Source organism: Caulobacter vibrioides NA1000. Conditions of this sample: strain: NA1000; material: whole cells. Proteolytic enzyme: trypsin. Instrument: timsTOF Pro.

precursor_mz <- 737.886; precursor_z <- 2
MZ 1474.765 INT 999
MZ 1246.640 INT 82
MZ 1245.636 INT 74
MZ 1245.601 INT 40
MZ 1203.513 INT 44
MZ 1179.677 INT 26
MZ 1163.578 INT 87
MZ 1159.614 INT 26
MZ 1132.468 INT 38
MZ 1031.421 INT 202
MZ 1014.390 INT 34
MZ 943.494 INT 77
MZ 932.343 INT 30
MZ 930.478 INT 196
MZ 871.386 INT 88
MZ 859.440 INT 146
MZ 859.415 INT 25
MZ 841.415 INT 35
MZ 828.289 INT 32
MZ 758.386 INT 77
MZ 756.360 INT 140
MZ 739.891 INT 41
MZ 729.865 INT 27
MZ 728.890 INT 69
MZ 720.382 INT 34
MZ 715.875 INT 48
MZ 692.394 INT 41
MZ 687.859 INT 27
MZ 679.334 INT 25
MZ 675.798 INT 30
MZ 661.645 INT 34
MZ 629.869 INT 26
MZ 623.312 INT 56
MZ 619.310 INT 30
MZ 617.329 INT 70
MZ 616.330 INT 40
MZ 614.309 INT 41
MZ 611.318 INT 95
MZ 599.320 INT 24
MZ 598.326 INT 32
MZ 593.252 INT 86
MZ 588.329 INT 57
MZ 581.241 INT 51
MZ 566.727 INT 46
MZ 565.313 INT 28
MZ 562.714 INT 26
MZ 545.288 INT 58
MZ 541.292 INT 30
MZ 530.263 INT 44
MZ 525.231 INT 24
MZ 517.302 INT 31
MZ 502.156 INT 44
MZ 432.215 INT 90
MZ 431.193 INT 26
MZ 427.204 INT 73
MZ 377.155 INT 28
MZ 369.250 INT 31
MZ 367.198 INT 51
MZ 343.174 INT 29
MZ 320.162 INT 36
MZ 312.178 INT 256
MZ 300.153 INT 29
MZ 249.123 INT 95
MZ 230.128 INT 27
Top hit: TKSDIATFAIDHR
Probability correct: 0.99
Modifications: none; Elemental formula: C64H103N19O21; Monoisotopic mass: 1473.7576 Da; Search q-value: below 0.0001; Organism: Caulobacter vibrioides; Observed mass: 1473.757 Da; Residues whose order the peaks leave open: T1-K2, S3-D4, A9-I10, H12-R13
Explained peaks: 1474.765 is p, 312.178 is y2, 930.478 is y8, 859.440 is y7, 611.318 is y5, 432.215 is b4, 1163.578 is b11, 1246.640 is y11+i, 758.386 is y6, 1245.636 is y11, 427.204 is y3, 728.890 is p-H2O(2+), 545.288 is b5, 623.312 is y11(2+), 614.309 is y11-H2O(2+), 616.330 is b6, 320.162 is int ATF, 841.415 is y7-H2O, 598.326 is b6-H2O, 300.153 is b3-NH3